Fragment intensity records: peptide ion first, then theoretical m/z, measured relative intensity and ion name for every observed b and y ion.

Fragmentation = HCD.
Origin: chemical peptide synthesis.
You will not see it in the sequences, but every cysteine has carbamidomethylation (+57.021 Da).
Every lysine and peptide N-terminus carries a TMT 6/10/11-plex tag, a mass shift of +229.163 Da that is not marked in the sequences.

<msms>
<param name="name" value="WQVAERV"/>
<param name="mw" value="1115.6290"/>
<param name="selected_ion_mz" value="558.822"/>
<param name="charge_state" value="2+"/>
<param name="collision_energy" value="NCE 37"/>
<mz>118.0863 274.1874 403.2299 416.2495 474.2671 500.2823 544.3081 573.3355 643.3765 701.3940 714.4136 843.4562</mz>
<intensity>120 569 60 460 210 340 999 180 719 380 659 500</intensity>
<ann>"y1" "y2" "y3" "b1" "y4" "b6++" "b2" "y5" "b3" "y6" "b4" "b5"</ann>
</msms>

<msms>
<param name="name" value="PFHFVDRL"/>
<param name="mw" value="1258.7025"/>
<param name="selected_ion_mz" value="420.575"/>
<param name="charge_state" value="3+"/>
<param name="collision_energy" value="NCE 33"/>
<mz>288.2030 306.1788 327.2230 379.7130 393.7165 403.2299 474.2914 486.7607 502.2984 611.3503 649.3668 786.4257 933.4941</mz>
<intensity>160 230 30 40 60 140 999 20 410 210 539 30 10</intensity>
<ann>"y2" "b3++" "b1" "b4++" "y6++" "y3" "b2" "b6++" "y4" "b3" "y5" "y6" "y7"</ann>
</msms>

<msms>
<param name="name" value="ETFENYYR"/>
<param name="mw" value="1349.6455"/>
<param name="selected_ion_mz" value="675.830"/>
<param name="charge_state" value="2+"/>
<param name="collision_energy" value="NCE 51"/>
<mz>175.1190 338.1823 359.2128 460.2605 501.2456 607.3289 615.2885 736.3715 744.3311 850.4144 992.4472</mz>
<intensity>879 130 899 999 60 460 90 380 20 120 10</intensity>
<ann>"y1" "y2" "b1" "b2" "y3" "b3" "y4" "b4" "y5" "b5" "y7"</ann>
</msms>